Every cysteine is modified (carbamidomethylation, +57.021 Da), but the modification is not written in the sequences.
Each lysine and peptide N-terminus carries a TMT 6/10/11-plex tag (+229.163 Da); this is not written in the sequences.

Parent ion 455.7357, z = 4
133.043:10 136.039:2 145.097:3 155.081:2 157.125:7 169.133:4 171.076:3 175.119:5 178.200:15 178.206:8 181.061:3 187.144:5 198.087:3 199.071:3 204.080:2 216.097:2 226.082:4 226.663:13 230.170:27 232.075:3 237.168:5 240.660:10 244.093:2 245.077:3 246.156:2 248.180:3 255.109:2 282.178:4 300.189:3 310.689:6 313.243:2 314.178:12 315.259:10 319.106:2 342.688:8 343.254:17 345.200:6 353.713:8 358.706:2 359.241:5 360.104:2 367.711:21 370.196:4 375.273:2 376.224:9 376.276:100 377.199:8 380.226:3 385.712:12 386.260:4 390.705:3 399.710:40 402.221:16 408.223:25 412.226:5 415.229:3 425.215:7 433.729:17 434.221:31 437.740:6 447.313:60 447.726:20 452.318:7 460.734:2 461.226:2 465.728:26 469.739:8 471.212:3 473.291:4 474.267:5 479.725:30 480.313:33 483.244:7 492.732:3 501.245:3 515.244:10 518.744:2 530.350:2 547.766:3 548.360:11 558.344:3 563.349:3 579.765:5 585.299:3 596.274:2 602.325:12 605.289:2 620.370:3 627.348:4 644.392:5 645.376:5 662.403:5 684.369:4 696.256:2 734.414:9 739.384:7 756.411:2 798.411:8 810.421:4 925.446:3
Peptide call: IHM[+15.9949]GNCAENTAK, probability 0.99
Modifications: oxidation on M3
Calculated monoisotopic mass: 1818.9122 Da
Mass error: +0.8 ppm
Intensity explained: 52%
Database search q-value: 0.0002
Source protein: Acetyl-CoA acetyltransferase, mitochondrial (Acat1, Q8QZT1)
Position in protein: 188-199
Order taken from the database: none
Fragment matches: [(133.043, "immonium C(cam)"), (198.087, "internal-NT-H2O"), (204.080, "internal-CA-CO"), (216.097, "internal-NT"), (226.082, "internal-EN-H2O"), (230.170, "tag ion"), (232.075, "internal-CA"), (240.660, "b2(2+)"), (244.093, "internal-EN"), (314.178, "b3(2+)"), (315.259, "a1"), (319.106, "internal-M[+15.9949]GN"), (342.688, "b4(2+)"), (343.254, "b1"), (376.276, "y1"), (390.705, "b5-H2O(2+)"), (399.710, "b5(2+)"), (447.313, "y2"), (452.318, "a2"), (471.212, "b6-NH3(2+)"), (479.725, "b6(2+)"), (480.313, "b2"), (515.244, "b7(2+)"), (530.350, "y3-H2O"), (548.360, "y3"), (563.349, "b3-CH4SO"), (579.765, "b8(2+)"), (620.370, "b4-CH4SO"), (627.348, "b3"), (644.392, "y4-H2O"), (645.376, "y4-NH3"), (662.403, "y4"), (684.369, "b4"), (734.414, "b5-CH4SO"), (798.411, "b5")]

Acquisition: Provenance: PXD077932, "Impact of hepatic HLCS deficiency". Origin (species): Mus musculus. Sample details: run type: fraction series; material: liver; genotype: Hlcs floxed; time: 24 h fasted; tmt mix: eGFP-injected control and iCre-injected Hlcs liver knockout; fraction: 13. The digestion used trypsin. Fragmentation: HCD; instrument: Orbitrap Fusion Lumos.